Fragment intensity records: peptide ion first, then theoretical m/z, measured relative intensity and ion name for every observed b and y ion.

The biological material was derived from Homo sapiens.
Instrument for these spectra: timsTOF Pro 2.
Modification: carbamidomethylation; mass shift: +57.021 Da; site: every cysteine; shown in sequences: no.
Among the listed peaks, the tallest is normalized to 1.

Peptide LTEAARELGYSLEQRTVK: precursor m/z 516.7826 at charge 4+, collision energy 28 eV
590.820 : 1.00 <y10²⁺>, 631.389 : 0.94 <y5>, 760.431 : 0.90 <y6>, 925.492 : 0.79 <y16²⁺>, 884.484 : 0.76 <b8>
873.515 : 0.73 <y7>, 562.309 : 0.67 <y9²⁺>, 642.357 : 0.64 <b6>, 960.547 : 0.58 <y8>, 771.400 : 0.49 <b7>
717.367 : 0.48 <b13²⁺>, 860.971 : 0.44 <y15²⁺>

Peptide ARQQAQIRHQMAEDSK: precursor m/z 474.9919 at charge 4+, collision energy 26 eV
545.305 : 1.00 <b9²⁺>, 476.775 : 0.38 <b8²⁺>, 671.830 : 0.35 <y11²⁺>, 609.334 : 0.30 <b10²⁺>, 349.172 : 0.27 <y3>
683.358 : 0.24 <b6>, 555.300 : 0.22 <b5>, 549.251 : 0.18 <y5>, 607.801 : 0.03 <y10²⁺>, 1342.653 : 0.03 <y11>
1541.749 : 0.03 <y13>

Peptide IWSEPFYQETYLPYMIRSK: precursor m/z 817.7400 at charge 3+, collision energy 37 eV
1076.525 : 1.00 <y17²⁺>, 636.344 : 0.60 <y10²⁺>, 585.821 : 0.38 <y9²⁺>, 1169.564 : 0.37 <y18²⁺>, 516.245 : 0.37 <b4>
387.203 : 0.35 <b3>, 894.487 : 0.34 <y7>, 968.487 : 0.34 <y15²⁺>, 447.747 : 0.30 <y7²⁺>, 700.866 : 0.29 <y11²⁺>
300.171 : 0.28 <b2>, 503.330 : 0.25 <y4>, 846.427 : 0.25 <y13²⁺>, 613.298 : 0.25 <b5>, 634.370 : 0.23 <y5>
1051.488 : 0.23 <b8>, 760.366 : 0.22 <b6>, 919.961 : 0.19 <y14²⁺>, 1033.009 : 0.18 <y16²⁺>, 1281.579 : 0.17 <b10>
1400.724 : 0.17 <y11>, 1007.571 : 0.16 <y8>, 923.430 : 0.14 <b7>, 1180.531 : 0.13 <b9>, 1170.634 : 0.11 <y9>
1528.783 : 0.11 <y12>, 797.434 : 0.08 <y6>, 764.895 : 0.07 <y12²⁺>

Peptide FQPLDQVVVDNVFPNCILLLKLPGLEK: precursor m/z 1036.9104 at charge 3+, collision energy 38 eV
828.425 : 1.00 <b7>, 1417.288 : 1.00 <b25²⁺>, 1141.153 : 0.83 <y20²⁺>, 276.134 : 0.76 <b2>, 927.493 : 0.56 <b8>
1091.619 : 0.53 <y19²⁺>, 878.016 : 0.50 <y15²⁺>, 486.271 : 0.47 <b4>, 804.481 : 0.46 <y14²⁺>, 505.834 : 0.42 <y9²⁺>
601.298 : 0.42 <b5>, 1417.298 : 0.41 <y25²⁺>, 1042.085 : 0.41 <y18²⁺>, 389.239 : 0.40 <y3>, 729.357 : 0.40 <b6>
618.918 : 0.27 <y11²⁺>, 1010.661 : 0.26 <y9>, 1026.562 : 0.26 <b9>, 1354.700 : 0.25 <b12>, 562.376 : 0.24 <y10²⁺>
656.398 : 0.23 <y6>, 755.955 : 0.21 <y13²⁺>, 984.571 : 0.21 <y17²⁺>, 1254.717 : 0.20 <y22²⁺>, 276.155 : 0.19 <y2>
1312.230 : 0.19 <y23²⁺>, 698.933 : 0.19 <y12²⁺>, 1190.687 : 0.19 <y21²⁺>, 927.550 : 0.15 <y16²⁺>, 1141.589 : 0.14 <b10>
543.314 : 0.14 <y5>, 1501.769 : 0.14 <b13>, 1510.903 : 0.13 <y13>, 897.577 : 0.12 <y8>, 1368.772 : 0.12 <y24²⁺>
784.493 : 0.11 <y7>, 1255.632 : 0.08 <b11>, 1283.709 : 0.03 <b22²⁺>

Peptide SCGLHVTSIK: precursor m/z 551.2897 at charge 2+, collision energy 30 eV
684.404 : 1.00 <y6>, 854.509 : 0.65 <y8>, 305.091 : 0.64 <b3>, 547.345 : 0.63 <y5>, 555.234 : 0.56 <b5>
842.383 : 0.54 <b8>, 260.197 : 0.51 <y2>, 418.175 : 0.42 <b4>, 755.350 : 0.41 <b7>, 248.070 : 0.41 <b2>
347.229 : 0.37 <y3>, 654.303 : 0.35 <b6>, 955.467 : 0.31 <b9>, 448.277 : 0.29 <y4>, 1014.540 : 0.19 <y9>
797.488 : 0.13 <y7>

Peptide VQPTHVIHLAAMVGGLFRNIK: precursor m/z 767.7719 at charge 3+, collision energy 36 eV
1037.591 : 1.00 <y19²⁺>, 820.477 : 0.33 <y15²⁺>, 548.817 : 0.31 <b10²⁺>, 584.335 : 0.27 <b11²⁺>, 388.227 : 0.25 <b7²⁺>
563.294 : 0.24 <b5>, 426.235 : 0.23 <b4>, 1078.101 : 0.22 <b20²⁺>, 938.541 : 0.22 <y17²⁺>, 1021.559 : 0.20 <b19²⁺>
727.900 : 0.20 <b14²⁺>, 775.446 : 0.19 <b7>, 228.134 : 0.17 <b2>, 638.863 : 0.17 <y12²⁺>, 847.515 : 0.12 <y7>
1003.605 : 0.12 <y9>, 1025.589 : 0.12 <b9>, 904.536 : 0.11 <y8>, 1298.704 : 0.10 <b12>, 1205.682 : 0.06 <y11>

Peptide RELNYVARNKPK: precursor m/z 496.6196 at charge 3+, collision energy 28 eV
622.847 : 1.00 <b10²⁺>, 513.278 : 0.72 <b4>, 558.799 : 0.53 <b9²⁺>, 713.442 : 0.51 <y6>, 676.341 : 0.46 <b5>
642.405 : 0.43 <y5>, 244.166 : 0.39 <y2>, 372.261 : 0.39 <y3>, 501.778 : 0.39 <b8²⁺>, 671.373 : 0.38 <b11²⁺>
775.410 : 0.36 <b6>, 812.510 : 0.31 <y7>, 666.375 : 0.30 <y11²⁺>, 846.447 : 0.27 <b7>, 486.303 : 0.22 <y4>
399.235 : 0.21 <b3>